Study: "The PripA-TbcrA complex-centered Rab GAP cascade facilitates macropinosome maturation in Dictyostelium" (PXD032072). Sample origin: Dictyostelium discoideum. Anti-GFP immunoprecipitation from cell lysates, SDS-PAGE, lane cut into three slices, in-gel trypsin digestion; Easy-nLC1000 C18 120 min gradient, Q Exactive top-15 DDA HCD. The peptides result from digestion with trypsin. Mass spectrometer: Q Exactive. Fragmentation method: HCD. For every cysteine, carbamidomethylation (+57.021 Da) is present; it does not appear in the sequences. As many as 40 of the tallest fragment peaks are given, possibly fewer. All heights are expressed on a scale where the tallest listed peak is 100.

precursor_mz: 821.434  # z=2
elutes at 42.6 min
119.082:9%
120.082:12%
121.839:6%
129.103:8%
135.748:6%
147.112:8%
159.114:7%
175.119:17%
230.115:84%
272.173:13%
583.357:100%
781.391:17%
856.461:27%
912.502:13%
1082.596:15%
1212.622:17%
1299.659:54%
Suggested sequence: TQISQDIASDPTLPR
Reliability: high
Formula: C69H116N20O26; Share of listed intensity explained: 76%; Source protein: DNA-directed RNA polymerase subunit (rpb9, Q55GG8); Residues the ladder does not order: T1-Q2, Q5-I7, A8-D10, P11-L13
Fragment annotation:
y1	175.119
y2	272.173
y5	583.357
y8	856.461
y11	1212.622
y12	1299.659
b2	230.115